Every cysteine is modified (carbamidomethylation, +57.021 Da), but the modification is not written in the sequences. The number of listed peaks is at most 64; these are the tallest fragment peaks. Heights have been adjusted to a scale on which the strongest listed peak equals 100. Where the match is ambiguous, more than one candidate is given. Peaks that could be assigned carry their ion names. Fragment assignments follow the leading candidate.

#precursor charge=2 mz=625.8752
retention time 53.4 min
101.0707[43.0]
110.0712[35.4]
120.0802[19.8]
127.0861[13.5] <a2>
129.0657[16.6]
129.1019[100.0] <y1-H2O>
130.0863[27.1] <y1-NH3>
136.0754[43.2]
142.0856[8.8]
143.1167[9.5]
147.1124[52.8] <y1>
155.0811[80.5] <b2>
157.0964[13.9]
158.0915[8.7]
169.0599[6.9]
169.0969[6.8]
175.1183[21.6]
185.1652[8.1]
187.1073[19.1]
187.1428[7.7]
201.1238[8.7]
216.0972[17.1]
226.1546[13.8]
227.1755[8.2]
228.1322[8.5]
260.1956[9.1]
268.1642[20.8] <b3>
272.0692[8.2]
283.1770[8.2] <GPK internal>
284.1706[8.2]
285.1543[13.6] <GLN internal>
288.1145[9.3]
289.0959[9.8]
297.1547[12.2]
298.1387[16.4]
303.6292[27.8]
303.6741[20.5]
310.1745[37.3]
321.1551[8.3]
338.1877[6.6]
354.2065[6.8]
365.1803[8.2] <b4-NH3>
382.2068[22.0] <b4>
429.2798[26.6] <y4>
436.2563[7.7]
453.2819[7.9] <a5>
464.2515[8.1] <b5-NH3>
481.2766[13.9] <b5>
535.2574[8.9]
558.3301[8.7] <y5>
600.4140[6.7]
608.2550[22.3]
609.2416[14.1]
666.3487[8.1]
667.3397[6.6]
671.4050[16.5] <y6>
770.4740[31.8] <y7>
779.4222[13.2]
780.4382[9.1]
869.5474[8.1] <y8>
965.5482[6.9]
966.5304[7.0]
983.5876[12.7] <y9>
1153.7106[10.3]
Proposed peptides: {"PGLNVVLEGPKK": 0.99}
Molecular formula: C57H99N15O16; Explained intensity: 43%; Protein: Probable rRNA-processing protein EBP2 (EBNA1BP2, Q99848); Protein positions: 34-45; Precursor neutral mass: 1249.736 Da; Residues the ladder does not order: P1-G2, G9-K11

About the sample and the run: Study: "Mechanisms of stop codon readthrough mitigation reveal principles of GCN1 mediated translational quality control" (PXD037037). Organisms in this study: Caenorhabditis elegans and Homo sapiens. The protease used was trypsin. Recorded with HCD fragmentation (instrument: Q Exactive HF).